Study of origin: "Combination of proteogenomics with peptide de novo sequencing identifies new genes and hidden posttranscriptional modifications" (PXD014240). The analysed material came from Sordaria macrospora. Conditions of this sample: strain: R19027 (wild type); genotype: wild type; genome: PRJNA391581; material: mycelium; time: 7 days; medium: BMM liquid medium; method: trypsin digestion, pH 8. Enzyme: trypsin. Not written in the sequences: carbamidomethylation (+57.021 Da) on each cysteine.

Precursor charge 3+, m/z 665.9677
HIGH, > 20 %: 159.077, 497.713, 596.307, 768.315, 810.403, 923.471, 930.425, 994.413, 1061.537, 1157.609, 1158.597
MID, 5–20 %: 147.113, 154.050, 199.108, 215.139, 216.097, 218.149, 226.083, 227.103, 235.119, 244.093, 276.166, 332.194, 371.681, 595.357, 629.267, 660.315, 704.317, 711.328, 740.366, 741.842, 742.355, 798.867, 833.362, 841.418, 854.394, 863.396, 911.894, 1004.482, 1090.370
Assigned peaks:
147.113 y1
218.149 y2
332.194 y3
596.307 y5
711.328 y6
810.403 y7
923.471 y8
1157.609 y10
159.077 b2
Top hit: SANENYCPHLVDTYNAK [high]
PTMs: only the fixed ones; Formula: C85H126N24O30S; Theoretical neutral mass: 1994.8792 Da; Explained intensity: 25%; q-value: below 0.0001; Species: Sordaria macrospora; Residues the ladder does not order: S1-A2, N3-C7, P8-H9, T13-Y14
Probable co-eluting peptide: SM(+15.99)SVAHIVYPETM(+15.99)DETR (3+, m/z 666.64): y2 276.166, b6 629.267, b7 742.355, y6 768.315, b8 841.418, y8 994.413, b9 1004.482